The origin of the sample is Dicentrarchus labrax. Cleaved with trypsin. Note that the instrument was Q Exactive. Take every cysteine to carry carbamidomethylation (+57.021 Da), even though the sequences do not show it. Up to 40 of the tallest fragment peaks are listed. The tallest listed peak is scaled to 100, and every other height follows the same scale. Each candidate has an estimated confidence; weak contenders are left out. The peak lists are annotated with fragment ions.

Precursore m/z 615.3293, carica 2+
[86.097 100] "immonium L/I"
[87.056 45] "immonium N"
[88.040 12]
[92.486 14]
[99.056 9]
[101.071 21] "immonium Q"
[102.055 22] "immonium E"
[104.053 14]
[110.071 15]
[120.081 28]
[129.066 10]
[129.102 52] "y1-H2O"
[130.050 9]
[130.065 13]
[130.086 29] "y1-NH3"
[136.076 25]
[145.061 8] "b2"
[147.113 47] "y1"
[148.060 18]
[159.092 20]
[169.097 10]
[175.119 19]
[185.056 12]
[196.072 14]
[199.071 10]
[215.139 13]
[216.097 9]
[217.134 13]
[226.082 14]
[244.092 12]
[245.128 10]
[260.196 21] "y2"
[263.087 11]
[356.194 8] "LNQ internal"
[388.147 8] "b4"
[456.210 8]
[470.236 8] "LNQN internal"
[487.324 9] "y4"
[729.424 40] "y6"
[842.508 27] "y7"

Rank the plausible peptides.
GSNELNQNLLK
Confidence in the match: 99%

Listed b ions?
b2 and b4.

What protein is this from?
Aromatic-L-amino-acid decarboxylase (ddc, A0A8C4HUQ3), residues 410 to 420.

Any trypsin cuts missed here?
Zero missed sites.

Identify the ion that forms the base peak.
Ion immonium L/I is the peak at m/z 86.097: the immonium ion of leucine or isoleucine.